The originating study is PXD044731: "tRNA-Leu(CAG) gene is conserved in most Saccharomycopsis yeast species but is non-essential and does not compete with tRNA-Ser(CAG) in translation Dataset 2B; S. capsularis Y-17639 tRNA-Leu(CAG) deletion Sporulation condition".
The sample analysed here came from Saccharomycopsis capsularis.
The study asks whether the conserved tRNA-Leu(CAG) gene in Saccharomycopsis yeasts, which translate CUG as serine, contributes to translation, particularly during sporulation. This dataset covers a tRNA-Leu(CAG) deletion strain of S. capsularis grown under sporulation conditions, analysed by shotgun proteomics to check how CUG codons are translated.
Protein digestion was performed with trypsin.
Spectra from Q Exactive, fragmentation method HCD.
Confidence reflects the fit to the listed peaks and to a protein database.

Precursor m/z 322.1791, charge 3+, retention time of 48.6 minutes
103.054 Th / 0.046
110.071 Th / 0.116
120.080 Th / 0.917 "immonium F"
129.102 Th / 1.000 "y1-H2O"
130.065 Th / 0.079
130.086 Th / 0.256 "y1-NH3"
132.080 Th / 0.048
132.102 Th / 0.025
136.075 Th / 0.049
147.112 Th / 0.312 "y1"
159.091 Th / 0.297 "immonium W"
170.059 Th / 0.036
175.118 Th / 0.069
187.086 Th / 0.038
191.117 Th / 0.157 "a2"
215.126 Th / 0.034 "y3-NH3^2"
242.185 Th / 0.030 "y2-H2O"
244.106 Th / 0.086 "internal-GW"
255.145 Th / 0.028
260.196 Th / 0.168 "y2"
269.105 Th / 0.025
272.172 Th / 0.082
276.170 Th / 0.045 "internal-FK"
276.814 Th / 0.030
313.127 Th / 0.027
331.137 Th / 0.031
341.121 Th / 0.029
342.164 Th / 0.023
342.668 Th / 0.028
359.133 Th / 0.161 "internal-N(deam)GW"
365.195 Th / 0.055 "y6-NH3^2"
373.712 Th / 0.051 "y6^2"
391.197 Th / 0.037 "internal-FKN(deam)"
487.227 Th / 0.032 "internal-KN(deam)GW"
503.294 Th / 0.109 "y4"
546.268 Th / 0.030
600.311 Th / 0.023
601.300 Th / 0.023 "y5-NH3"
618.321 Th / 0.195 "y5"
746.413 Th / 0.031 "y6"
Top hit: AFKN(deam)GWIK
Confidence in the match: confident, 99%
Molecular formula: C47H69N11O11; Bond coverage: 5 of 7; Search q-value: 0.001; Neutral mass: 963.515 Da; Order taken from the database: A1-F2, G5-W6